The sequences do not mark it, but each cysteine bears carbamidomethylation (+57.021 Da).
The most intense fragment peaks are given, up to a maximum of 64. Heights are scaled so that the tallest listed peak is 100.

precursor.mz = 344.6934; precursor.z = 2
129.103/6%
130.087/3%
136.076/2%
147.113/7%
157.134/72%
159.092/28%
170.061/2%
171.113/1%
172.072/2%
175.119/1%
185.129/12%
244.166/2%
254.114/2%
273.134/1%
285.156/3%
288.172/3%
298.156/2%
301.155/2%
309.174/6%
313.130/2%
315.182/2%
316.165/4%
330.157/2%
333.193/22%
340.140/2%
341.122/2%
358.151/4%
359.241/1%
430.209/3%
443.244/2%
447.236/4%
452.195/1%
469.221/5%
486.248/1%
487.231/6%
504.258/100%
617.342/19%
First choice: ALGNWK [99%]
Chemical formula: C32H49N9O8 | Theoretical neutral mass: 687.3704 Da | Mass error: +2.7 ppm | Intensity explained: 90% | Protein: DNA repair protein complementing XP-C cells (XPC, Q01831) | Position in protein: 844-849 | Taxon: Homo sapiens | Measured neutral mass: 687.372 Da | Order taken from the database: none
Annotation: 504.258: y4 | 157.134: a2 | 159.092: W immonium | 333.193: y2 | 617.342: y5 | 185.129: b2 | 147.113: y1 | 487.231: y4-NH3 | 129.103: y1-H2O | 309.174: y5²⁺ | 447.236: y3 | 316.165: y2-NH3 | 358.151: internal GNW | 130.087: y1-NH3 | 285.156: internal LGN | 430.209: y3-NH3 | 172.072: internal GN | 315.182: y2-H2O | 486.248: y4-H2O | 171.113: internal LG

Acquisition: Species: Homo sapiens. Enzyme: trypsin. The data were collected using HCD fragmentation.